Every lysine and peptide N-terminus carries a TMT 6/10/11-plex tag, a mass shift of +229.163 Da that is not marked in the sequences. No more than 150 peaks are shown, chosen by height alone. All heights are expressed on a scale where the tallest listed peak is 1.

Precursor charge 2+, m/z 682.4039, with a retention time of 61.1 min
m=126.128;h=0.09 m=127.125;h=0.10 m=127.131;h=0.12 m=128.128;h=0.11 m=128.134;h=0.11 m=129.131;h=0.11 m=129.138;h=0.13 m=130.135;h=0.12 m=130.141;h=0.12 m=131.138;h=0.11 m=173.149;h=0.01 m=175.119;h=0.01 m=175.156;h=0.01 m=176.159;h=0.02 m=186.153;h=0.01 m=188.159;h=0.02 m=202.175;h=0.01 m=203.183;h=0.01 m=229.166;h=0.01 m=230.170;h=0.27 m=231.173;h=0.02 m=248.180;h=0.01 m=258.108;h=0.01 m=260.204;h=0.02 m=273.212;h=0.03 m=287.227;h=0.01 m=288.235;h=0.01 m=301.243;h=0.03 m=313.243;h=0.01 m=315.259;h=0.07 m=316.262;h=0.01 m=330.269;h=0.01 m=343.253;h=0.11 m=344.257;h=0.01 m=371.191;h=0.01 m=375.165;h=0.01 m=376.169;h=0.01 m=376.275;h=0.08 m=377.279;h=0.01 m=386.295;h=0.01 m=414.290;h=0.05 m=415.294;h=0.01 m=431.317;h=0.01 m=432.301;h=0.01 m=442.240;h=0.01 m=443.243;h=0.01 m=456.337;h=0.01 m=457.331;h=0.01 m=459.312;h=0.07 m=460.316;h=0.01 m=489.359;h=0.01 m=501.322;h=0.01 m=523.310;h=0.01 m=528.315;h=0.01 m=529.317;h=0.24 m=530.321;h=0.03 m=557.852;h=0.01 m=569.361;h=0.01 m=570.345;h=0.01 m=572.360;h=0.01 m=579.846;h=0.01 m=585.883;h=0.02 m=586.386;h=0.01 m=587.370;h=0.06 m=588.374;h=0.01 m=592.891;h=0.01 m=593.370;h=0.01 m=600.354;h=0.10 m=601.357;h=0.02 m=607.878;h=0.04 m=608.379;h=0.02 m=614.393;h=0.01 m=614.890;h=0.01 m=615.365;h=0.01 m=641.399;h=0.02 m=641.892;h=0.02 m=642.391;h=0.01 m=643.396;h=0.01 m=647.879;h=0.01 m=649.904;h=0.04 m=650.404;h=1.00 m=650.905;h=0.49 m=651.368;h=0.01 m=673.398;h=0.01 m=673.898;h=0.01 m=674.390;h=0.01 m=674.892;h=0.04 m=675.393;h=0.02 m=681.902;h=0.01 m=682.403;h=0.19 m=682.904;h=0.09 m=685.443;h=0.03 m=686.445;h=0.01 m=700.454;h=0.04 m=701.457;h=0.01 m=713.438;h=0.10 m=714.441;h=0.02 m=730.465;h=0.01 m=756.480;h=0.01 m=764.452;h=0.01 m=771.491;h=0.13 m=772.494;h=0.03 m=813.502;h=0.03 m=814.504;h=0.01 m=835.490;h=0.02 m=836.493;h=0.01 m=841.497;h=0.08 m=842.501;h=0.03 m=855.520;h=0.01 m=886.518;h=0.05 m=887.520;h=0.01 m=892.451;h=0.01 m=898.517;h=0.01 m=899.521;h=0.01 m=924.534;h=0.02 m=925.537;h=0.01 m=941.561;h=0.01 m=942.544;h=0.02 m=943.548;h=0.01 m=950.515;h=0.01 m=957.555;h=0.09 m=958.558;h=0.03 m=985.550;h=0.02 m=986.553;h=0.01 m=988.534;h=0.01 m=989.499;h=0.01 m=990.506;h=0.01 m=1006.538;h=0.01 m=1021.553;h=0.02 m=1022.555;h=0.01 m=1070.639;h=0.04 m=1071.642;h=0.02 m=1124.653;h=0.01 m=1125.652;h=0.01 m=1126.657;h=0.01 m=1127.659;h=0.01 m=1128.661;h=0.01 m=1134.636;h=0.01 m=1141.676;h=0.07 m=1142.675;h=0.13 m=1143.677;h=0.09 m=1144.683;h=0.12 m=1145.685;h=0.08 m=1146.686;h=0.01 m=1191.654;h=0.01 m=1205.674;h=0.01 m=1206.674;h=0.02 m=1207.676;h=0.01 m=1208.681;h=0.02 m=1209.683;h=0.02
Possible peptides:
1) LADALQM[+15.9949]K, 99%
Modifications: oxidation on M7
Matched intensity: 77%
Neutral mass: 1362.793 Da
What each peak is:
376.275,y1 +K
523.310,y2 +M[+15.9949]
651.368,y3 +Q
764.452,y4 +L
835.490,y5 +A
950.515,y6 +D
1021.553,y7 +A
343.253,b1 +L
414.290,b2 +A
529.317,b3 +D
600.354,b4 +A
713.438,b5 +L
841.497,b6 +Q
988.534,b7 +M[+15.9949]
459.312,y2-CH4SO
587.370,y3-CH4SO
700.454,y4-CH4SO
771.491,y5-CH4SO
886.518,y6-CH4SO
957.555,y7-CH4SO
924.534,b7-CH4SO
315.259,a1
386.295,a2
501.322,a3
572.360,a4
685.443,a5
813.502,a6
650.404,precursor-CH4SO(2+)
673.398,precursor-H2O(2+)
682.403,precursor(2+)
258.108,internal ADA
371.191,internal ADAL
230.170,tag ion
126.128,reporter
127.125,reporter
127.131,reporter
128.128,reporter
128.134,reporter
129.131,reporter
129.138,reporter
130.135,reporter
130.141,reporter
131.138,reporter
231.173,tag ion iso1
316.262,a1 iso1
344.257,b1 iso1
377.279,y1 iso1
415.294,b2 iso1
460.316,y2-CH4SO iso1
530.321,b3 iso1
588.374,y3-CH4SO iso1
601.357,b4 iso1
650.905,precursor-CH4SO(2+) iso1
673.898,precursor-H2O(2+) iso1
682.904,precursor(2+) iso1
686.445,a5 iso1
701.457,y4-CH4SO iso1
714.441,b5 iso1
772.494,y5-CH4SO iso1
814.504,a6 iso1
836.493,y5 iso1
842.501,b6 iso1
887.520,y6-CH4SO iso1
925.537,b7-CH4SO iso1
958.558,y7-CH4SO iso1
1022.555,y7 iso1

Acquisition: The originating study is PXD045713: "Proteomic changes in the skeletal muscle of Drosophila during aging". Source organism: Drosophila melanogaster. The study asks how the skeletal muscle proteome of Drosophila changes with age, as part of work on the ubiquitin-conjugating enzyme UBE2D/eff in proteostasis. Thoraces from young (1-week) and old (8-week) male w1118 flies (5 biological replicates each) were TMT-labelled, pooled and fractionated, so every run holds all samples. Conditions of this sample: run type: fraction series; strain: w1118; material: thorax (skeletal muscle), male; mixed conditions: age 1 week and 8 weeks; fraction: 3. The peptides come from proteins digested with trypsin. Peptides were fragmented with HCD and the spectra were recorded on Orbitrap Fusion.